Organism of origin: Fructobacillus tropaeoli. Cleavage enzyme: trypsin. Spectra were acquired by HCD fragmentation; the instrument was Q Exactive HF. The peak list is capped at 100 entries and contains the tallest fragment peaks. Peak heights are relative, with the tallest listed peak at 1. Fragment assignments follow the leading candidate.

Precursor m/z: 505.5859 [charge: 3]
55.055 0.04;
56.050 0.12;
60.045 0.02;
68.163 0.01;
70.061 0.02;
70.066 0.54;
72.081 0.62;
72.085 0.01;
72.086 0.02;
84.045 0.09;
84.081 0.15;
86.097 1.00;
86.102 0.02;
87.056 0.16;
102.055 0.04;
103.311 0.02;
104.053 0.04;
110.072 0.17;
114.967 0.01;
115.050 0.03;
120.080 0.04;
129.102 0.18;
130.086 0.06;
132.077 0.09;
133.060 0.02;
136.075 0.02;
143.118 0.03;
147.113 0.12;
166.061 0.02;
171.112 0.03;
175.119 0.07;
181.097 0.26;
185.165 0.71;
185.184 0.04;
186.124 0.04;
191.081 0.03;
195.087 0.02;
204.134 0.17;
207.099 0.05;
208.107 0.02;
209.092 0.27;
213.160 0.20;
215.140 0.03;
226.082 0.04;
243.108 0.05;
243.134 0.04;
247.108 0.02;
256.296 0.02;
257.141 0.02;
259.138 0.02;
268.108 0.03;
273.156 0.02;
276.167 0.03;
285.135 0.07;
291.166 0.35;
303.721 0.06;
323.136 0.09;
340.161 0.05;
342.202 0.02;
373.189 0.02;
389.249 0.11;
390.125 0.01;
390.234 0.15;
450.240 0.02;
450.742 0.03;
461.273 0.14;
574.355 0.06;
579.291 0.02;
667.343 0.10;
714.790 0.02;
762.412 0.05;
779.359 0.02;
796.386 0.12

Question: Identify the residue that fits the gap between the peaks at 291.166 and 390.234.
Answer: Subtraction gives 99.068, which matches the residue mass of valine (V) (99.068).

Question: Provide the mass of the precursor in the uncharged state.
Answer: Take the m/z, subtract 1.00728, multiply what remains by 3, and you get 1513.736 Da.

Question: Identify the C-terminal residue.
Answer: Lysine, i.e. K.

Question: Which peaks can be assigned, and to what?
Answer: 60.05 immonium S; 70.07 immonium P; 72.08 immonium V; 84.05 immonium E-H2O; 84.08 immonium K-NH3; 86.10 immonium L/I; 87.06 immonium N; 102.06 a1; 104.05 immonium M; 110.07 immonium H; 120.08 immonium F; 129.10 y1-H2O; 130.09 y1-NH3; 143.12 int(AV-CO); 147.11 y1; 171.11 int(AV); 186.12 y2-H2O; 195.09 int(HG); 204.13 y2; 209.09 b2-H2O; 243.11 int(NQ); 257.14 int(FH-CO); 273.16 y3-H2O; 285.14 int(FH); 291.17 y3; 323.14 b3-H2O; 340.16 int(PNQ); 373.19 int(GMLA); 390.23 y4; 450.24 y9^2; 461.27 y5; 574.36 y6; 579.29 y11-NH3^2; 762.41 y8

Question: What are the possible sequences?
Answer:
- EPNQFHGMLAVSGK, confident, 99%
Another precursor seems to contribute: VIEYDLTR/2 at m/z 504.77, with 175.12 y1; 213.16 b2; 276.17 y2; 342.20 b3; 389.25 y3; 667.34 y5; 796.39 y6